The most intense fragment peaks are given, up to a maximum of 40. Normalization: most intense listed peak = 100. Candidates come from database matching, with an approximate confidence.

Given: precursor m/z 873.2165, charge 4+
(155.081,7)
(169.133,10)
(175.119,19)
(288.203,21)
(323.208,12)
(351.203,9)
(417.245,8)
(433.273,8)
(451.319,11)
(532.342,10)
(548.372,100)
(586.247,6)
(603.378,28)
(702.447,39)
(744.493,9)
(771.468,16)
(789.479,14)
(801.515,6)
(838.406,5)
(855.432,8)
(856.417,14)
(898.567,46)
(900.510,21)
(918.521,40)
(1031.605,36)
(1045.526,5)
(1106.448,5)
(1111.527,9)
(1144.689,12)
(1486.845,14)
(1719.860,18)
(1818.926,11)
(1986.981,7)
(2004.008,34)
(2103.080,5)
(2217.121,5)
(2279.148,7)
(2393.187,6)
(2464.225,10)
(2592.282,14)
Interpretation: [TMTpro]-QVAVSELLENVGQVNEQDGGAQPGPVPK[TMTpro] plus a sodium ion in place of a proton (+21.982 Da), site not determined, probability 90%
From protein: Wolframin ER transmembrane glycoprotein (Wfs1, E9PT53)
Protein positions: 248-275
Protein's organism: Rattus norvegicus
Neutral mass: 3488.837 Da
Annotation:
155.081	internal PG
351.203	internal PGPV
433.273	b1
451.319	y1
532.342	b2
548.372	y2
603.378	b3
702.447	b4
744.493	y4
771.468	b5-H2O
789.479	b5
801.515	y5
898.567	y6
900.510	b6-H2O
918.521	b6
1031.605	b7
1144.689	b8
1486.845	b11
1719.860	y14
1818.926	y15
1986.981	y17-NH3
2004.008	y17
2103.080	y18
2217.121	y19
2279.148	b18
2393.187	b20
2464.225	b21
2592.282	b22

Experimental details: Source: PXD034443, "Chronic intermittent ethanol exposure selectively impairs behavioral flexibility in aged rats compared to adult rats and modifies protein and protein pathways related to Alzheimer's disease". Origin (species): Rattus norvegicus. Experimental condition: material: hippocampus; time: aged (70 weeks old at start); tmt mix: ethanol gavage and water gavage rats; fraction: 23. Protease: trypsin. MS used: Q Exactive HF.